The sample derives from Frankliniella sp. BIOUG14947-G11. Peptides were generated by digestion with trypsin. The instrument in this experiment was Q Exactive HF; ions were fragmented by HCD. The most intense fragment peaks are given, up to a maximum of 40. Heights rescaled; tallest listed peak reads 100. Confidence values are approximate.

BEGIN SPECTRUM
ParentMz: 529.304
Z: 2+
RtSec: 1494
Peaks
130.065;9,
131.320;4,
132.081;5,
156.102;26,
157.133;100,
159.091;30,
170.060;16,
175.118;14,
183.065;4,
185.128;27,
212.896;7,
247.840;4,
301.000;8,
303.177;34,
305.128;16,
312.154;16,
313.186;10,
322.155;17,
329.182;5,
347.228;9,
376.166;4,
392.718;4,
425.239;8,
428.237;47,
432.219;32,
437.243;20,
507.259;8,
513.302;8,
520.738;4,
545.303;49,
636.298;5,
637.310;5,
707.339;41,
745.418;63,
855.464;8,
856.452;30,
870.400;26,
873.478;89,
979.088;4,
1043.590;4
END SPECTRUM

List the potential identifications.
#1 AIQK[+72.0211]LEQR (0.90)

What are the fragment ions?
  157.133 a2
  175.118 y1
  185.128 b2
  303.177 y2
  313.186 b3
  329.182 int QK[+72.0211]
  428.237 y6-H2O^2
  432.219 y3
  437.243 y6^2
  513.302 b4
  545.303 y4
  745.418 y5
  855.464 y6-H2O
  856.452 y6-NH3
  873.478 y6